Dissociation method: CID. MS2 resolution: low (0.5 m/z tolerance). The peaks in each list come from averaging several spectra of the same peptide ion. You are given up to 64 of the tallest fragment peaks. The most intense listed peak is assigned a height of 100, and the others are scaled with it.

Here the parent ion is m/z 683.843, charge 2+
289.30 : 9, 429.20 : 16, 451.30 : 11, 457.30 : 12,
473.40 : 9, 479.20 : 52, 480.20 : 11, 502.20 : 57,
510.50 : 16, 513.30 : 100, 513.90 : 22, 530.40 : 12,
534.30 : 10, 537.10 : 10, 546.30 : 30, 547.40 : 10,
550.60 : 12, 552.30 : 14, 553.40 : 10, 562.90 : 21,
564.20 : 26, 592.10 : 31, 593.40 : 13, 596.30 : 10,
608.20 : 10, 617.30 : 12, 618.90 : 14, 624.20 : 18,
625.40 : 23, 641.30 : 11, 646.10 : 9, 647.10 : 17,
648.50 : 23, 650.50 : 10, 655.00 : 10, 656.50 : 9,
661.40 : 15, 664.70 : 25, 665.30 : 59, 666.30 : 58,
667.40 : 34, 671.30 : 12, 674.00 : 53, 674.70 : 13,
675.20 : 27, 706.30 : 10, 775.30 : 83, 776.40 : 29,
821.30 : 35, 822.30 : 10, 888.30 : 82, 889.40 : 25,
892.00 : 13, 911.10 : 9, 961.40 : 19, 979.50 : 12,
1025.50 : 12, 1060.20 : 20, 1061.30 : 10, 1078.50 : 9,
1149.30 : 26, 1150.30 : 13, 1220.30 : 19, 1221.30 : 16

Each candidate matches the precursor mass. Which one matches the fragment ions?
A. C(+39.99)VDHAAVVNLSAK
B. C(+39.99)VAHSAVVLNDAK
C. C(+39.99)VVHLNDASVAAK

The answer is C, C(+39.99)VVHLNDASVAAK. b and y ions matched: 3 for A, 4 for B and 17 for C.

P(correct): 99%
Fragment assignments:
m/z 289.30: y3
m/z 546.30: y6
m/z 661.40: y7
m/z 775.30: y8
m/z 888.30: y9
m/z 1025.50: y10
m/z 513.30: y10 2+
m/z 562.90: y11 2+
m/z 479.20: b4
m/z 592.10: b5
m/z 706.30: b6
m/z 821.30: b7
m/z 979.50: b9
m/z 1078.50: b10
m/z 1149.30: b11
m/z 1220.30: b12
m/z 961.40: b9-H2O
m/z 564.20: a5
m/z 674.70: parent-H2O 2+
m/z 480.20: b4 13C
m/z 547.40: y6 13C
m/z 776.40: y8 13C
m/z 822.30: b7 13C
m/z 889.40: y9 13C
m/z 1150.30: b11 13C
m/z 1221.30: b12 13C